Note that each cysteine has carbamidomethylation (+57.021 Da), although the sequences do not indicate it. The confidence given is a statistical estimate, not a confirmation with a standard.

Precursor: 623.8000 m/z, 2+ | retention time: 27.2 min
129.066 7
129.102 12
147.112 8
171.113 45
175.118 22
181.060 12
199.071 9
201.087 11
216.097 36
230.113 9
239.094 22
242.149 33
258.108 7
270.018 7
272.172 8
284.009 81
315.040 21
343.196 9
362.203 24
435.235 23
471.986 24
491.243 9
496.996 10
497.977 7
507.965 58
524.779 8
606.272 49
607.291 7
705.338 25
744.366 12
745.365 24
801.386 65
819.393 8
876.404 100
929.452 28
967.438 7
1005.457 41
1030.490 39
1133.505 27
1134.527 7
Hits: {"LGAEGNVDESQK": 0.99}
Modified residues: none
Share of listed intensity explained: 41%
Bond coverage: 9 of 11
From protein: Putative RNA-binding protein Luc7-like 1 (LUC7L, Q9NQ29)
Location: 143-154
Taxon: Homo sapiens
Order not shown by the fragments: G5-N6, S10-Q11
Ions assigned: y1 (147.112) | y3 (362.203) | y4 (491.243) | y5 (606.272) | y6 (705.338) | y8 (876.404) | y11 (1133.505) | b2 (171.113) | b3 (242.149) | y1-H2O (129.102) | internal GA (129.066) | internal AE (201.087) | internal SQ (216.097) | internal GAE (258.108)

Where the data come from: Sample source (organism): Homo sapiens. How were the ions fragmented? By HCD.